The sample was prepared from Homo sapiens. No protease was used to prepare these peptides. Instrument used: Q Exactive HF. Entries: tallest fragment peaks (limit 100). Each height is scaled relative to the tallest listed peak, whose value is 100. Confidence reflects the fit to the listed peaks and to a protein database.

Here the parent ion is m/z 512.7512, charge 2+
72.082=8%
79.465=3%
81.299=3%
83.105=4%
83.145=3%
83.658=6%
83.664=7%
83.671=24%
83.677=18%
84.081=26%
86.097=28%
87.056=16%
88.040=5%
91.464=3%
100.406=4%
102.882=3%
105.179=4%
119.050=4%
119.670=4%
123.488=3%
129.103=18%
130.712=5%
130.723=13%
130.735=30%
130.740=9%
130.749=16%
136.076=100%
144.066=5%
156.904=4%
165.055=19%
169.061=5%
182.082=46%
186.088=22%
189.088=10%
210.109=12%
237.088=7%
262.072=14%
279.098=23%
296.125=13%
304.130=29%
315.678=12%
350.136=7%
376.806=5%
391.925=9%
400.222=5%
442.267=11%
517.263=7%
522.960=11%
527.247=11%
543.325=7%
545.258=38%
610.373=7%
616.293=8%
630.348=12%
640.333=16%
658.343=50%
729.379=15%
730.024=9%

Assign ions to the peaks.
72.082,imm(V)
86.097,imm(L/I)
87.056,imm(N)
136.076,imm(Y)
182.082,y1
189.088,b2
279.098,y2-NH3
296.125,y2
517.263,a5
527.247,b5-H2O
545.258,b5
616.293,b6
729.379,b7

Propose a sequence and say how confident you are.
STEVQALNY
Assignment confidence: probable, 95%
Runners-up: none in contention

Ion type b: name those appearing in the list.
b2, b5, b6 and b7.